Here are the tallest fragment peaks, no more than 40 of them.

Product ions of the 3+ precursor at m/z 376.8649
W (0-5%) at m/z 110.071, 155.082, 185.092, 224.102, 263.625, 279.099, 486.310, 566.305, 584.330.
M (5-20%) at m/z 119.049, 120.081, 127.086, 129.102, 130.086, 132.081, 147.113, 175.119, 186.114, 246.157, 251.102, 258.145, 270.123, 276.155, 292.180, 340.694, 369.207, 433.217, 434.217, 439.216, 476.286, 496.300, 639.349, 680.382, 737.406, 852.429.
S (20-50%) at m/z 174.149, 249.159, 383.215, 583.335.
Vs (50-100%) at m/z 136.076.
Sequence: IYDGPSIHAR
Confidence in the match: very strong, 99%
Formula: C50H77N15O15; Precursor mass error: +0.5 ppm; Explained intensity: 60%; Bond coverage: 8 of 9; Protein: Cubilin (CUBN, O60494); Residues: 1912-1921; Stretches of unproven order: I1-Y2
Interpreted peaks:
y1 175.119
y2 246.157
y3 383.215
y4 496.300
y5 583.335
y6 680.382
y6²⁺ 340.694
y7 737.406
y7²⁺ 369.207
y8 852.429
y5-NH3 566.305
b8-H2O²⁺ 433.217
a2 249.159
GP-CO internal 127.086
GP internal 155.082
PS internal 185.092
YD-CO internal 251.102
YD internal 279.099
imm(H) 110.071
imm(Y) 136.076

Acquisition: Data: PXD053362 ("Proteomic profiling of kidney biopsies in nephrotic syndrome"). Source species: Homo sapiens. Kidney biopsies from children and adults with idiopathic nephrotic syndrome, classified as minimal change disease or focal segmental glomerulosclerosis across three age groups, were laser-microdissected into glomeruli and tubulointerstitium and analysed by label-free proteomics. The aim was to find proteomic patterns related to histological pattern and age. Conditions of this sample: material: laser-microdissected kidney biopsy tissue (FFPE); clinical group: idiopathic nephrotic syndrome. The protease here was trypsin. Instrument: Orbitrap Exploris 480; fragmentation: HCD.